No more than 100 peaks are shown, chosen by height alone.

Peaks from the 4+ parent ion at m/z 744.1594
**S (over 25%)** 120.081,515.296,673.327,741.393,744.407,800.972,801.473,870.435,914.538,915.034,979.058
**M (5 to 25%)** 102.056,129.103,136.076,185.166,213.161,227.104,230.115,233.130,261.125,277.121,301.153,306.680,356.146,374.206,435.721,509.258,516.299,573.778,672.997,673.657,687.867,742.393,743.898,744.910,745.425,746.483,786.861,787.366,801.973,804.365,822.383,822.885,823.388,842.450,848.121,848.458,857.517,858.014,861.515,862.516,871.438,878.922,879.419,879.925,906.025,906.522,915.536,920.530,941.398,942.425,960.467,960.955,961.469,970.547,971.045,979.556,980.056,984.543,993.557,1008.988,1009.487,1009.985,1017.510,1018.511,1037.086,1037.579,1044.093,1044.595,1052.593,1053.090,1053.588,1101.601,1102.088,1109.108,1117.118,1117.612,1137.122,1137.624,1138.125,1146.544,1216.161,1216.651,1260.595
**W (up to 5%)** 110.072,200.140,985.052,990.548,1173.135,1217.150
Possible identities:
  GRLSTPEEFENIILRVEEDGSTLKLK (confidence 99%)
Molecular formula: C130H217N35O44
Matched intensity: 54%
Bond coverage: 11 of 25
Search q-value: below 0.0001
Identified fragments:
| m/z | ion |
|---|---|
| 102.056 | imm. E |
| 120.081 | imm. F |
| 129.103 | y1-H2O |
| 227.104 | PE internal |
| 277.121 | EF internal |
| 306.680 | b6^2+ |
| 356.146 | PEE internal |
| 435.721 | b8^2+ |
| 509.258 | b9^2+ |
| 515.296 | b5 |
| 516.299 | b5 iso1 |
| 573.778 | b10^2+ |
| 741.393 | b7 |
| 742.393 | b7 iso1 |
| 746.483 | y7 |
| 800.972 | y14^2+ |
| 801.473 | y14^2+ iso1 |
| 801.973 | y14^2+ iso2 |
| 857.517 | y15^2+ |
| 858.014 | y15^2+ iso1 |
| 861.515 | y8 |
| 862.516 | y8 iso1 |
| 870.435 | b8 |
| 871.438 | b8 iso1 |
| 906.025 | y16-NH3^2+ |
| 906.522 | y16-NH3^2+ iso1 |
| 914.538 | y16^2+ |
| 915.034 | y16^2+ iso1 |
| 915.536 | y16^2+ iso2 |
| 970.547 | y17-NH3^2+ |
| 971.045 | y17-NH3^2+ iso1 |
| 979.058 | y17^2+ |
| 979.556 | y17^2+ iso1 |
| 980.056 | y17^2+ iso2 |
| 990.548 | y9 |
| 1017.510 | b9 |
| 1018.511 | b9 iso1 |
| 1044.093 | y18-NH3^2+ |
| 1044.595 | y18-NH3^2+ iso1 |
| 1052.593 | y18^2+ |
| 1053.090 | y18^2+ iso1 |
| 1053.588 | y18^2+ iso2 |
| 1101.601 | y10-H2O |
| 1117.118 | y19^2+ |
| 1117.612 | y19^2+ iso1 |
| 1146.544 | b10 |
| 1260.595 | b11 |

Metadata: Organisms in this study: Nitratidesulfovibrio vulgaris str. Hildenborough and Methanococcus maripaludis S2. Sample conditions: material: whole cells; medium: CCMA medium, anaerobic, 37 °C; time: stationary phase. The peptides come from proteins digested with trypsin. Tandem mass spectra were obtained on Orbitrap Exploris 480 by means of HCD fragmentation.